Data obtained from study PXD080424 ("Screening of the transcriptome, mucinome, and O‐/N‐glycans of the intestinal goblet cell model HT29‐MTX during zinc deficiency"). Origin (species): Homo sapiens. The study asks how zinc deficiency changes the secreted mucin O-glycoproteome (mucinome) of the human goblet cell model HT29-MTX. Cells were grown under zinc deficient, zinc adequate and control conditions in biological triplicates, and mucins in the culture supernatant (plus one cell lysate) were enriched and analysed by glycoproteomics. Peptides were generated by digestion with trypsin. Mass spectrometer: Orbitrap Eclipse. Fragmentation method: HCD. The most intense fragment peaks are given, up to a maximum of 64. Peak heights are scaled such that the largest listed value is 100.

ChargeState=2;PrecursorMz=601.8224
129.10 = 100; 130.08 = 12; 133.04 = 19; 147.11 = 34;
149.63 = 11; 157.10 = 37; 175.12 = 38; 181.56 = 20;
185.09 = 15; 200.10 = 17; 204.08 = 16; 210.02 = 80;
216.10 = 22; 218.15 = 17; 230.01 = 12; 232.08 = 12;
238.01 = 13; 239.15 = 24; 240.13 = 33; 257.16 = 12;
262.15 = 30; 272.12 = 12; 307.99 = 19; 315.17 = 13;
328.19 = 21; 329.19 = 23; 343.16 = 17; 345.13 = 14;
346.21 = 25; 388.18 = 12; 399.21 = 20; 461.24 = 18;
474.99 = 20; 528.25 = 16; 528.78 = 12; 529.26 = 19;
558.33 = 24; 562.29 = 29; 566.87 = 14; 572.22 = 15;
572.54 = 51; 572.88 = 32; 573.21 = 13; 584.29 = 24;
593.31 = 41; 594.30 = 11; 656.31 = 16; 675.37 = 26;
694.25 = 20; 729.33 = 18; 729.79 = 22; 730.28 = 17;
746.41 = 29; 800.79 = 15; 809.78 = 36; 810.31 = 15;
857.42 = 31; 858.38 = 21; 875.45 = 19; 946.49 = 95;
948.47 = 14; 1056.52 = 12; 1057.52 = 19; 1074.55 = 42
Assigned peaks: y1 = 175.12, b2-H2O = 239.15, b2-NH3 = 240.13, b2 = 257.16, y2 = 262.15, b3 = 328.19, y9-H2O^2 = 528.78, y9-NH3^2 = 529.26, precursor-NH3^2 = 593.31, y6 = 746.41, y7-H2O = 857.42, y7 = 875.45, y8 = 946.49, y9-H2O = 1056.52, y9-NH3 = 1057.52, y9 = 1074.55
Putative peptide: KQAEILQ(+0.98)ESR (0.95)
Modifications: deamidation on Q7; Chemical formula: C50H87N15O19; Theoretical neutral mass: 1201.6303 Da; Error: -0.0 ppm; Cleavages seen: 6 of 9; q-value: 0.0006; Protein: Tubulin-specific chaperone A (TBCA, O75347); Location: 52-61; Organism: Homo sapiens; Measured neutral mass: 1201.630 Da; Residues whose order the peaks leave open: I5-E8